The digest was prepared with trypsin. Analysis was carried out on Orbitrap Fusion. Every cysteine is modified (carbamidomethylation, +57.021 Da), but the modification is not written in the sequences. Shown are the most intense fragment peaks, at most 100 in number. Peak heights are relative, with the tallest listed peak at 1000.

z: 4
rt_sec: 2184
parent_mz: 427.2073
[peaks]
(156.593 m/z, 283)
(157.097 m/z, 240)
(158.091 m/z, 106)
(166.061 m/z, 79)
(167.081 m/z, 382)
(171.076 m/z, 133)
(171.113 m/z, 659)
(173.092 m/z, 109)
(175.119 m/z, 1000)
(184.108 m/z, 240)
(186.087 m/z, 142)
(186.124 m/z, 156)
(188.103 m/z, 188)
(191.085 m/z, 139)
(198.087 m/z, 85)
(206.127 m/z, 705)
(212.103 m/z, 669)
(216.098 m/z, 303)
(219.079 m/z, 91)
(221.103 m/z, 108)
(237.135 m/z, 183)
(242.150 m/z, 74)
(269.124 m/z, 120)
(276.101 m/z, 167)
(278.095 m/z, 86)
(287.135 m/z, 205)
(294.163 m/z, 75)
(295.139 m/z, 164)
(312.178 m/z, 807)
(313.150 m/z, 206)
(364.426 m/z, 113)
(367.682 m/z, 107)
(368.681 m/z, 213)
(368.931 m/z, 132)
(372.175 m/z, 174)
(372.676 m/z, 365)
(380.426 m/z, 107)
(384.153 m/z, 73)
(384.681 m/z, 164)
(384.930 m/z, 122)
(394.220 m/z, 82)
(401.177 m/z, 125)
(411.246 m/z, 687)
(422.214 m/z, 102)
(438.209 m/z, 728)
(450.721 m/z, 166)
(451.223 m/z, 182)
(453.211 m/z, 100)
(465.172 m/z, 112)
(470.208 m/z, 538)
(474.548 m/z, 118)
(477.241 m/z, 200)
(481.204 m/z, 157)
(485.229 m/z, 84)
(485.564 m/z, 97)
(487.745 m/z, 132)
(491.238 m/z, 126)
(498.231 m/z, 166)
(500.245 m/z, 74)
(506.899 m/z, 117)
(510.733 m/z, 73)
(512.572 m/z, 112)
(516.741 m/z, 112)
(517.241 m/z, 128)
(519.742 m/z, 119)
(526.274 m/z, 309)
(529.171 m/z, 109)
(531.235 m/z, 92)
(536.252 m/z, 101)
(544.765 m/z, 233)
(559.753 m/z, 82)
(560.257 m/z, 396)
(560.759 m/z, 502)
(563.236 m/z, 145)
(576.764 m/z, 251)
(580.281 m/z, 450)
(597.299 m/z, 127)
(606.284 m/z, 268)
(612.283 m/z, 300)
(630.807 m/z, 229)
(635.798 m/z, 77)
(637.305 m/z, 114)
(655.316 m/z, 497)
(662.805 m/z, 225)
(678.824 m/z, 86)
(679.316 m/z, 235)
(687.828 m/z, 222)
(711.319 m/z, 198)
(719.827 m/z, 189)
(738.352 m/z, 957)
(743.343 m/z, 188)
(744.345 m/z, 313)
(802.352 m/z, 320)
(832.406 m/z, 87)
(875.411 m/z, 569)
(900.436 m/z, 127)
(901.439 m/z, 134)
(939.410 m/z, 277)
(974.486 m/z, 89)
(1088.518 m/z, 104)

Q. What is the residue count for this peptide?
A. Residue count: 15.

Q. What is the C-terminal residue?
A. That is arginine (R).

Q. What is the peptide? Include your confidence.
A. VAPNTANVHM(+15.99)EDVHR, 99%

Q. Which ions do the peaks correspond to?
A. [(156.593, "y(2)(2+)"), (158.091, "y(1)-NH3"), (171.113, "b(2)"), (175.119, "y(1)"), (206.127, "y(3)(2+)"), (269.124, "internal NTA-H2O"), (287.135, "internal NTA"), (295.139, "internal PNT-H2O"), (312.178, "y(2)"), (313.150, "internal PNT"), (384.681, "y(13)(4+)"), (384.930, "y(13)(4+)+i"), (394.220, "y(3)-NH3"), (401.177, "internal NTAN"), (411.246, "y(3)"), (422.214, "internal ANVH"), (438.209, "y(7)-CH4SO(2+)"), (470.208, "y(7)(2+)"), (481.204, "internal EDVH"), (487.745, "y(8)-CH4SO(2+)"), (498.231, "internal PNTAN"), (510.733, "y(8)-H2O(2+)"), (512.572, "y(13)(3+)"), (519.742, "y(8)(2+)"), (526.274, "y(4)"), (529.171, "internal HM(+15.99)ED"), (536.252, "y(14)(3+)"), (544.765, "y(9)-CH4SO(2+)"), (576.764, "y(9)(2+)"), (580.281, "y(10)-CH4SO(2+)"), (597.299, "internal PNTANV"), (612.283, "y(10)(2+)"), (630.807, "y(11)-CH4SO(2+)"), (637.305, "y(5)-H2O"), (655.316, "y(5)"), (662.805, "y(11)(2+)"), (687.828, "y(12)-CH4SO(2+)"), (711.319, "y(12)-NH3(2+)"), (719.827, "y(12)(2+)"), (738.352, "y(6)-CH4SO"), (802.352, "y(6)"), (875.411, "y(7)-CH4SO"), (939.410, "y(7)"), (974.486, "y(8)-CH4SO"), (1088.518, "y(9)-CH4SO")]